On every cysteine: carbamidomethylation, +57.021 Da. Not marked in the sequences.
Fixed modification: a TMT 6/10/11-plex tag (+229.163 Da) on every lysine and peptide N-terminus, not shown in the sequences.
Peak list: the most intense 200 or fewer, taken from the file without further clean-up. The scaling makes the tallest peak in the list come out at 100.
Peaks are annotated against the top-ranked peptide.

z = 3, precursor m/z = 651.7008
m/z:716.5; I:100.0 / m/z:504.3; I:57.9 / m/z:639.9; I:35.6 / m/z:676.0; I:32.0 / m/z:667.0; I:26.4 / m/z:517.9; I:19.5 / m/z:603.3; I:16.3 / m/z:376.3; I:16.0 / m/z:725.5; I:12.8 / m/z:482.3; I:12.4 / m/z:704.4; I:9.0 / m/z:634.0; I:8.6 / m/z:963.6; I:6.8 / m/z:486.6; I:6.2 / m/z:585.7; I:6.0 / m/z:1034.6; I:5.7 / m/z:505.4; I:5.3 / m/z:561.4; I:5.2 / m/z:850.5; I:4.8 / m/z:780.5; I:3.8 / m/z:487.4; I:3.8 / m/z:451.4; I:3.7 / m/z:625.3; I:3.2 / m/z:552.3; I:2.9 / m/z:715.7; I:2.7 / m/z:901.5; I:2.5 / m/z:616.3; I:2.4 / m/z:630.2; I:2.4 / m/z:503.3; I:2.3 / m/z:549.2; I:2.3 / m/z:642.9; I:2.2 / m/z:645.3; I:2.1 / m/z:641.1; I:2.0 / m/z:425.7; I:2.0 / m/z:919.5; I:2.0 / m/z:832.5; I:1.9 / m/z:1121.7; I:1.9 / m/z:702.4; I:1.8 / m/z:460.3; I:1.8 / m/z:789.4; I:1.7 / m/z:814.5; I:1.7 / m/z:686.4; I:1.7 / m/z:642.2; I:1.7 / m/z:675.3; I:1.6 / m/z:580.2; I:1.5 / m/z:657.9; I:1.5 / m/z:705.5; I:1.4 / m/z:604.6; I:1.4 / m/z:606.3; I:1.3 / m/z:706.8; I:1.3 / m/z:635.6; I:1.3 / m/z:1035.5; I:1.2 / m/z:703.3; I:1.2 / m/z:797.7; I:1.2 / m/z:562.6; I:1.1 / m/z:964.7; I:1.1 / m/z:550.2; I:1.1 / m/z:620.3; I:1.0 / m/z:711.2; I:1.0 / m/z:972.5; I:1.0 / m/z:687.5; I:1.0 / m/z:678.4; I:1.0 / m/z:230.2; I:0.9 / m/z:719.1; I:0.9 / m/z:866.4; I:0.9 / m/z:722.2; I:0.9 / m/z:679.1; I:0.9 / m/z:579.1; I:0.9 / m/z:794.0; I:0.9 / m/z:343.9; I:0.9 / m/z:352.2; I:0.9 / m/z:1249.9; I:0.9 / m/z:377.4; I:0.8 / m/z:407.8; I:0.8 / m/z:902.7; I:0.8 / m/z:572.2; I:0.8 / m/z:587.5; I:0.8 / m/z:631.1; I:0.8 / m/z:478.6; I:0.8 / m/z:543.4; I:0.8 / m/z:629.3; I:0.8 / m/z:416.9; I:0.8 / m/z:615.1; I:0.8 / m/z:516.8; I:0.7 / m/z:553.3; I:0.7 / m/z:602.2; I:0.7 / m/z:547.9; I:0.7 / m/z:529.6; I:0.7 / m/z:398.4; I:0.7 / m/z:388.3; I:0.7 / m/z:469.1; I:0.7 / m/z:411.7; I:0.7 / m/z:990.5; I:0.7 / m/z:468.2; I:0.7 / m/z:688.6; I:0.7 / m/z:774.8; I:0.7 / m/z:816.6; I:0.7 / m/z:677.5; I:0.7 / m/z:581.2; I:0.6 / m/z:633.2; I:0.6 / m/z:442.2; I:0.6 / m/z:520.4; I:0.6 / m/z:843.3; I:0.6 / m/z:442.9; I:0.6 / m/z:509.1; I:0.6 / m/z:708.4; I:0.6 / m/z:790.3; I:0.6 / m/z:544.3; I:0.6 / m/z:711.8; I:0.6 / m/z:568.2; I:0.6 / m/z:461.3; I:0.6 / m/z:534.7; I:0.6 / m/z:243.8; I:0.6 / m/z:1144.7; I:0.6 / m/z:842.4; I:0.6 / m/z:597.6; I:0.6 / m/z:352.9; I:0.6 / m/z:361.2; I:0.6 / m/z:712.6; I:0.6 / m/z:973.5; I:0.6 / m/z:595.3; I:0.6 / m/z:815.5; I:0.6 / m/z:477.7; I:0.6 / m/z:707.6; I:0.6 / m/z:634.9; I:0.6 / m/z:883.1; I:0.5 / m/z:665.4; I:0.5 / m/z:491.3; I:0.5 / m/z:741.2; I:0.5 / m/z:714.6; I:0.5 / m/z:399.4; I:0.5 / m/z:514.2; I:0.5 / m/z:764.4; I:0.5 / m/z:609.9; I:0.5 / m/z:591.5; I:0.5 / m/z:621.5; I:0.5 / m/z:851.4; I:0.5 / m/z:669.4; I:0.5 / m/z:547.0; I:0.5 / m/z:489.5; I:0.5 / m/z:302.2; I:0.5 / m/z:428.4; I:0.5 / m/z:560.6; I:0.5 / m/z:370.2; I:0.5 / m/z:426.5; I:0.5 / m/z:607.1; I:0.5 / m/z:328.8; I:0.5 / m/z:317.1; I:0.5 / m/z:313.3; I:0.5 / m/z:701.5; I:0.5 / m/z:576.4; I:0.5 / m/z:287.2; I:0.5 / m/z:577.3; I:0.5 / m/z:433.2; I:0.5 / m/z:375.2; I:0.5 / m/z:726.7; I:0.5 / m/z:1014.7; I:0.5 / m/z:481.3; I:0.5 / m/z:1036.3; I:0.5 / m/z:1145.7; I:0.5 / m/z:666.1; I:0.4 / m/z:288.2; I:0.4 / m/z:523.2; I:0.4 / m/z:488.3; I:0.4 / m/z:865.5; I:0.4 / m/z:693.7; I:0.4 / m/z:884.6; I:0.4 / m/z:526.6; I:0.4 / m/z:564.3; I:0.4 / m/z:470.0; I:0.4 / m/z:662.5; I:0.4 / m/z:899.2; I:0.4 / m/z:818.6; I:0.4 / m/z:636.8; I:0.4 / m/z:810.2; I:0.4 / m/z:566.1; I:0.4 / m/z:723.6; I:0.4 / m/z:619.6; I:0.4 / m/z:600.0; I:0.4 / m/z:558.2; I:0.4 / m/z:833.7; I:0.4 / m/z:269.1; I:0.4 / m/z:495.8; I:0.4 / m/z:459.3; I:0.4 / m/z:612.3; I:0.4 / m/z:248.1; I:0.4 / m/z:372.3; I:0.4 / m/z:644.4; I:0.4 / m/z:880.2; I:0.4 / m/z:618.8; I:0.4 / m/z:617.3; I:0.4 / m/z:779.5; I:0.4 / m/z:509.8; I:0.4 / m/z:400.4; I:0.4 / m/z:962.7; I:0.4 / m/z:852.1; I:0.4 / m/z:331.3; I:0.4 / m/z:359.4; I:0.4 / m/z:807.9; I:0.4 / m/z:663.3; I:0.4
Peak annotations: y1 376.3, y2 504.3, y3 603.3, y4 704.4, b3 549.2, b6 850.5, b6++ 425.7, b7 963.6, b7++ 482.3, b8 1034.6, b8++ 517.9, b9++ 561.4, b10++ 625.3, b11++ 676.0, b12++ 725.5, y6-H2O 901.5, b10-H2O++ 616.3, b11-H2O++ 667.0, b12-H2O++ 716.5, b13-H2O++ 780.5, y1 13C 377.4, y2 13C 505.4, b3 13C 550.2, y4 13C 705.5, b6 13C 851.4, y6-H2O 13C 902.7, b7 13C 964.7, b8 13C 1035.5
Candidate sequences: {"STMGPFIASQTVQK": "very strong"}
Modified residues: only the fixed ones
Monoisotopic mass: 1952.0807 Da
Mass error: -0.1 ppm
Bonds covered: 9 of 13
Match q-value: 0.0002

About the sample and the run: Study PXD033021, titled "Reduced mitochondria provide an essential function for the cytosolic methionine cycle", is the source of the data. Source species: Paratrimastix pyriformis. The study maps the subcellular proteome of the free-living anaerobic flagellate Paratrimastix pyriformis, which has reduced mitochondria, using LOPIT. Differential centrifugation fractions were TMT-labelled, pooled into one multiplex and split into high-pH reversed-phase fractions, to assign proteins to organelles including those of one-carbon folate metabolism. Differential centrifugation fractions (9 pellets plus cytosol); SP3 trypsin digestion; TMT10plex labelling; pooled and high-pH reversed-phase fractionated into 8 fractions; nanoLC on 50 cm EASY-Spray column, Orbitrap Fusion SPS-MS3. Sample conditions: material: cells; tmt channels: differential centrifugation subcellular fractions (LOPIT). The sample was digested using trypsin. Tandem mass spectra were obtained on Orbitrap Fusion by means of CID fragmentation. Fragment tolerance: 0.5 m/z.